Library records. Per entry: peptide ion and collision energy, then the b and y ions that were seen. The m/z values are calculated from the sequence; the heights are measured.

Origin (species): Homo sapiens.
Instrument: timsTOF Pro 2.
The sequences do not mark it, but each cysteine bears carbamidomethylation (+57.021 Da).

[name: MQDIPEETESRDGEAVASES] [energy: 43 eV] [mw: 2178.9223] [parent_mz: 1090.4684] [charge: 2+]
| m/e | int | label |
| :--- | :--- | :--- |
| 1692.719 | 15 | y16 |
| 1688.707 | 34 | b15 |
| 1466.624 | 35 | y14 |
| 1337.582 | 35 | y13 |
| 1316.579 | 15 | b11 |
| 1236.534 | 15 | y12 |
| 1107.491 | 35 | y11 |
| 1073.446 | 100 | b9 |
| 843.355 | 37 | b7 |
| 585.270 | 54 | b5 |
| 563.267 | 66 | y6 |
| 492.230 | 31 | y5 |
| 488.217 | 88 | b4 |
| 375.133 | 93 | b3 |
| 260.106 | 71 | b2 |

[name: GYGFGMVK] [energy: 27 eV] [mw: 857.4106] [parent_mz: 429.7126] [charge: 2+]
| m/e | int | label |
| :--- | :--- | :--- |
| 638.333 | 100 | y6 |
| 581.312 | 41 | y5 |
| 434.243 | 79 | y4 |
| 377.222 | 77 | y3 |
| 246.181 | 13 | y2 |

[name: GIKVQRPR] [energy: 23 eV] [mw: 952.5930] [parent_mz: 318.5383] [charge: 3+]
| m/e | int | label |
| :--- | :--- | :--- |
| 655.400 | 31 | y5 |
| 556.331 | 45 | y4 |
| 448.793 | 23 | y7(2+) |
| 428.273 | 40 | y3 |
| 392.251 | 100 | y6(2+) |
| 328.204 | 51 | y5(2+) |
| 278.669 | 23 | y4(2+) |
| 272.172 | 83 | y2 |

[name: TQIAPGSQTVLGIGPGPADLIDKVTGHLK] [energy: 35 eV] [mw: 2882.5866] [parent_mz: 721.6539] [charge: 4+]
| m/e | int | label |
| :--- | :--- | :--- |
| 1406.800 | 26 | y13 |
| 1309.747 | 22 | y12 |
| 1271.205 | 30 | y26(2+) |
| 1238.710 | 29 | y11 |
| 1187.160 | 14 | y24(2+) |
| 1153.621 | 15 | b12 |
| 1123.683 | 7 | y10 |
| 1096.600 | 30 | b11 |
| 1010.599 | 24 | y9 |
| 983.516 | 16 | b10 |
| 951.046 | 38 | y19(2+) |
| 897.515 | 7 | y8 |
| 894.504 | 33 | y18(2+) |
| 884.447 | 42 | b9 |
| 865.994 | 42 | y17(2+) |
| 809.452 | 100 | y16(2+) |
| 783.400 | 46 | b8 |
| 782.488 | 19 | y7 |
| 780.941 | 73 | y15(2+) |
| 732.414 | 31 | y14(2+) |
| 703.904 | 25 | y13(2+) |
| 655.377 | 18 | y12(2+) |
| 655.341 | 45 | b7 |
| 654.393 | 17 | y6 |
| 568.309 | 16 | b6 |
| 555.325 | 16 | y5 |
| 511.287 | 34 | b5 |
| 454.277 | 15 | y4 |
| 414.235 | 75 | b4 |
| 397.256 | 7 | y3 |
| 343.198 | 17 | b3 |
| 230.114 | 33 | b2 |

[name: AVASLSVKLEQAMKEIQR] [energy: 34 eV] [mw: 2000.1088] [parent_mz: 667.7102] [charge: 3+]
| m/e | int | label |
| :--- | :--- | :--- |
| 1559.857 | 26 | y13 |
| 1373.757 | 12 | y11 |
| 1245.662 | 40 | y10 |
| 1132.578 | 51 | y9 |
| 1003.535 | 51 | y8 |
| 998.588 | 14 | b10 |
| 916.009 | 100 | y16(2+) |
| 880.490 | 35 | y15(2+) |
| 875.477 | 44 | y7 |
| 836.974 | 40 | y14(2+) |
| 804.440 | 57 | y6 |
| 780.432 | 64 | y13(2+) |
| 756.461 | 45 | b8 |
| 736.916 | 61 | y12(2+) |
| 728.913 | 43 | b14(2+) |
| 687.382 | 14 | y11(2+) |
| 673.399 | 50 | y5 |
| 623.335 | 57 | y10(2+) |
| 545.304 | 38 | y4 |
| 529.298 | 65 | b6 |
| 502.271 | 27 | y8(2+) |
| 442.266 | 46 | b5 |
| 438.242 | 57 | y7(2+) |
| 416.262 | 49 | y3 |
| 303.178 | 51 | y2 |
| 242.150 | 26 | b3 |